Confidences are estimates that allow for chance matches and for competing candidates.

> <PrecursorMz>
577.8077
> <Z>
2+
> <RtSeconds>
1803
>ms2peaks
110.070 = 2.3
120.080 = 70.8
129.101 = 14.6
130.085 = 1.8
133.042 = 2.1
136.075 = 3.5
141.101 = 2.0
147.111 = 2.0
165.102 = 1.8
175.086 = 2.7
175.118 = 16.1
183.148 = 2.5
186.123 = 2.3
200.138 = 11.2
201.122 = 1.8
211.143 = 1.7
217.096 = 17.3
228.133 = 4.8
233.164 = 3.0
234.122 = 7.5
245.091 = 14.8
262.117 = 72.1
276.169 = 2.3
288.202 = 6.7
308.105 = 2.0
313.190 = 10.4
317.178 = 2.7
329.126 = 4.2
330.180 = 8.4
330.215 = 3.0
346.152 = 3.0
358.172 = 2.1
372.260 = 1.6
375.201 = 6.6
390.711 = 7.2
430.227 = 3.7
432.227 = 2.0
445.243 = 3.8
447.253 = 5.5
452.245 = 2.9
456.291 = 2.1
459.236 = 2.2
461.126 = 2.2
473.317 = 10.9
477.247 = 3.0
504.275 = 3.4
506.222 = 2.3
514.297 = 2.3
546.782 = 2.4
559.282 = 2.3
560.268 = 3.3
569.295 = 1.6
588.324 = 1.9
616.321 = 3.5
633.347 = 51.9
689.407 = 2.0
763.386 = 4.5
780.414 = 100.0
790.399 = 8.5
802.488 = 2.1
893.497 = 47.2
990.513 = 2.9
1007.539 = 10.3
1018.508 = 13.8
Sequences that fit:
1) FNIFC[Carbamidomethyl]K[Carbamidomethyl]IR (good, 90%)
Modified residues: carbamidomethylation on C5 and carbamidomethylation on K6 | Chemical formula: C53H83N15O12S | Mass error: -5.0 ppm | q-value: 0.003 | From protein: Transcriptional regulator, AsnC family (Fjoh_2805, A5FG46) | Species: Flavobacterium johnsoniae | Observed mass: 1153.601 Da
Assignments: 175.118 -> y1, 288.202 -> y2, 473.317 -> y3, 633.347 -> y4, 317.178 -> y4²⁺, 780.414 -> y5, 390.711 -> y5²⁺, 893.497 -> y6, 447.253 -> y6²⁺, 1007.539 -> y7, 504.275 -> y7²⁺, 262.117 -> b2, 375.201 -> b3, 456.291 -> y3-NH3, 616.321 -> y4-NH3, 763.386 -> y5-NH3, 990.513 -> y7-NH3, 245.091 -> b2-NH3, 358.172 -> b3-NH3, 234.122 -> a2, 569.295 -> precursor-NH3²⁺, 200.138 -> internal NI-CO, 228.133 -> internal NI, 308.105 -> internal FC[Carbamidomethyl], 346.152 -> internal C[Carbamidomethyl]K[Carbamidomethyl], 459.236 -> internal C[Carbamidomethyl]K[Carbamidomethyl]I, 120.080 -> imm. F, 133.042 -> imm. C(cam)

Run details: The sample derives from Flavobacterium johnsoniae UW101. Conditions of this sample: strain: UW101; material: soluble fraction; extract: SDS-PAGE gel bands, trypsin digest. Digest: trypsin. Measurements were performed with Orbitrap Fusion Lumos as the instrument.